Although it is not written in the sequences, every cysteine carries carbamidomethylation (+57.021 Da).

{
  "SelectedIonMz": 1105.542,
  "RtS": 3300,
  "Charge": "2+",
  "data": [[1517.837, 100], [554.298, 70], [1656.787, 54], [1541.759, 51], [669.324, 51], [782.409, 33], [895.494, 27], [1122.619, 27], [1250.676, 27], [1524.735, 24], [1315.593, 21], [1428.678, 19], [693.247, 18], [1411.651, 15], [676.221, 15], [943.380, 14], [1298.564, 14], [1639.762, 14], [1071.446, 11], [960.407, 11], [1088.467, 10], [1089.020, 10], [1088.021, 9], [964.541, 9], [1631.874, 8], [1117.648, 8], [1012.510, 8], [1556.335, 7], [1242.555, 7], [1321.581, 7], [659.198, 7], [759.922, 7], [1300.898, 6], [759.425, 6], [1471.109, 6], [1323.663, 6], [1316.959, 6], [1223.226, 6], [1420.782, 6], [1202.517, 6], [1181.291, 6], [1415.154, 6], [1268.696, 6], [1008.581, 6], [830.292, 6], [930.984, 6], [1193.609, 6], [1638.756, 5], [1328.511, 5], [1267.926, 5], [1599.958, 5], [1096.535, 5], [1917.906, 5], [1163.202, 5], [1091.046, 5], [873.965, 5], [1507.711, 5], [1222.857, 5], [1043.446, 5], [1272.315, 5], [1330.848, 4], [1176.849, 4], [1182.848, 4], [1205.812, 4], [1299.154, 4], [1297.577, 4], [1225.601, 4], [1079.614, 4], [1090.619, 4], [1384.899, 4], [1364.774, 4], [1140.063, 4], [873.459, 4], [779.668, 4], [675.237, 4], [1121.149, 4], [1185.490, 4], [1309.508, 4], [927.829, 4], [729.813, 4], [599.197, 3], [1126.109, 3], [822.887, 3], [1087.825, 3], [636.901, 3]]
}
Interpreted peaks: 554.30 = y4 | 669.32 = y5 | 782.41 = y6 | 895.49 = y7 | 1008.58 = y8 | 1122.62 = y9 | 1250.68 = y10 | 1420.78 = y12 | 1517.84 = y13 | 759.43 = y13++ | 1631.87 = y14 | 873.46 = y15++ | 930.98 = y16++ | 1012.51 = y17++ | 693.25 = b6 | 960.41 = b9 | 1088.47 = b10 | 1202.52 = b11 | 1315.59 = b12 | 1428.68 = b13 | 1541.76 = b14 | 1656.79 = b15 | 675.24 = b6-H2O | 676.22 = b6-NH3 | 830.29 = b8-NH3 | 943.38 = b9-NH3 | 1071.45 = b10-NH3 | 1185.49 = b11-NH3 | 1297.58 = b12-H2O | 1298.56 = b12-NH3 | 1411.65 = b13-NH3 | 1524.74 = b14-NH3 | 1639.76 = b15-NH3 | 1096.54 = precursor-H2O++ | 759.92 = y13++ 13C | 873.97 = y15++ 13C
Likeliest peptide: DAYDNNPGLQNLLLDPYFK
Posterior probability: 99%
Mods: none
Elemental formula: C101H148N24O32
Calculated monoisotopic mass: 2209.0691 Da
Cleavages seen: 13 of 18
Protein match: 6-phosphogluconate dehydrogenase, decarboxylating (gnd, Q931R3)
Location: 375-393
Protein's organism: Staphylococcus aureus
Precursor neutral mass: 2209.069 Da
Order not fixed by the main ion series: D1-A2, G8-L9, P16-K19

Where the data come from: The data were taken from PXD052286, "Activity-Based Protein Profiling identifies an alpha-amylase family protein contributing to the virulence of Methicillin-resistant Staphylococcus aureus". The sample was obtained from Staphylococcus aureus. Sample details: strain: USA300 JE2; material: cells; medium: tryptic soy agar with 100 mM MgCl2; time: 24 h growth; extract: streptavidin enrichment of probe-labelled proteins. Proteins were digested with trypsin. Instrument: LTQ Orbitrap; fragmentation: CID.